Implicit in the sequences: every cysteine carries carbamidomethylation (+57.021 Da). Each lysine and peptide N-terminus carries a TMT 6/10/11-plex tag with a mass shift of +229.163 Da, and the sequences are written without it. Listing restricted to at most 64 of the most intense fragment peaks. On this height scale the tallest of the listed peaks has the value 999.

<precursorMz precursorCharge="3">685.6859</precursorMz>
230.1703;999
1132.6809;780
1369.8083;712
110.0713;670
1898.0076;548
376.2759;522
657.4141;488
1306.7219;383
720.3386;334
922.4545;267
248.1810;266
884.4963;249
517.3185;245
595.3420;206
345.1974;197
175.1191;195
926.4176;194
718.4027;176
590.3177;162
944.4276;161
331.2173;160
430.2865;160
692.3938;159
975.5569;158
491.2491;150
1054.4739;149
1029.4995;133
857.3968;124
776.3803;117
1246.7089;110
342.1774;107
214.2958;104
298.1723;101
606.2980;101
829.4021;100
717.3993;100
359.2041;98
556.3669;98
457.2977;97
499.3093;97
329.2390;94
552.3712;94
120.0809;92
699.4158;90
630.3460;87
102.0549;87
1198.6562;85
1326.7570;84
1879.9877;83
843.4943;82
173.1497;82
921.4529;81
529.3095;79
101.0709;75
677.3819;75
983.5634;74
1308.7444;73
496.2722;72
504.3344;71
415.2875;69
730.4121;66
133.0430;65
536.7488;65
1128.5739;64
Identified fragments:
  101.0709 immonium Q
  110.0713 immonium H
  175.1191 y1
  230.1703 whole tag
  342.1774 y3-NH3
  359.2041 y3
  529.3095 y5
  536.7488 b7++
  606.2980 b3
  699.4158 y7
  720.3386 b4
  829.4021 a5
  857.3968 b5
  884.4963 y9
  926.4176 b6-H2O
  944.4276 b6
  983.5634 y10
  1054.4739 b7-H2O
  1198.6562 y12
Rank 1: NMMNHSQVGQGIGIPSR (very high)
Explained intensity: 33%; Stretches of unproven order: N1-M3, G9-Q10, G11-I12, G13-I14, P15-S16

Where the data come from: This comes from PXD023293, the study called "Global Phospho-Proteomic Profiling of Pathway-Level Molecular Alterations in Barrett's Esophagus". Derived from Homo sapiens. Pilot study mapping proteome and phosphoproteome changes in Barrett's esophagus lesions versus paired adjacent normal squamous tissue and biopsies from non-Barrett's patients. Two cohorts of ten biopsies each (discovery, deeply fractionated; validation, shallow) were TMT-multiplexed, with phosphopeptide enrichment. The sample: material: esophageal biopsy; multiplexed: Barrett's esophagus, paired adjacent normal and non-Barrett's control biopsies. The digestion used trypsin. Mass spectrometer used: Q Exactive HF-X. Fragments with a clear isotope pattern were recalculated as singly charged ions.